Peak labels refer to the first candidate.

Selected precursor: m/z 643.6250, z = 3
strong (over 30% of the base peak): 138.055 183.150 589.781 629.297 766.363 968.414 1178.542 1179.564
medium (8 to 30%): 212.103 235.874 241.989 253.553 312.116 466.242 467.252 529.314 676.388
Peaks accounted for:
- 466.242: y4
- 629.297: y5 +Y
- 766.363: y6 +H
- 968.414: y8 +SD
- 1178.542: y10 +PI
- 589.781: y10++
Plausible peptides:
* AM[+15.9949]QEAGFPISDHYSGFR (prob. 90%)
Calculated monoisotopic mass: 1927.8523 Da
Bond coverage: 5 of 16
Protein: Lipoprotein, putative (SPD_0549, A0A0H2ZP28)
Position in protein: 104-120
Measured neutral mass: 1927.853 Da

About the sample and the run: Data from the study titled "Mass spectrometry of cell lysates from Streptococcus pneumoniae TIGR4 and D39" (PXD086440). Species in the dataset: Streptococcus pneumoniae TIGR4 and Streptococcus pneumoniae D39. Cell lysates of Streptococcus pneumoniae strains TIGR4, a TIGR4 prp deletion mutant and D39 were fractionated by size-exclusion chromatography to identify an unknown protease. Protein bands from SDS-PAGE of the collected fractions were excised and identified by LC-MS/MS. Filtered lysates separated on Superdex 75 SEC; fractions 4-5 concentrated (10 kDa cutoff), run on 12% SDS-PAGE, Coomassie-stained bands excised and trypsin-digested; LC-MS/MS on Q Exactive HF. Enzymatic digestion was performed using trypsin. How were the spectra acquired? On Q Exactive HF, using HCD.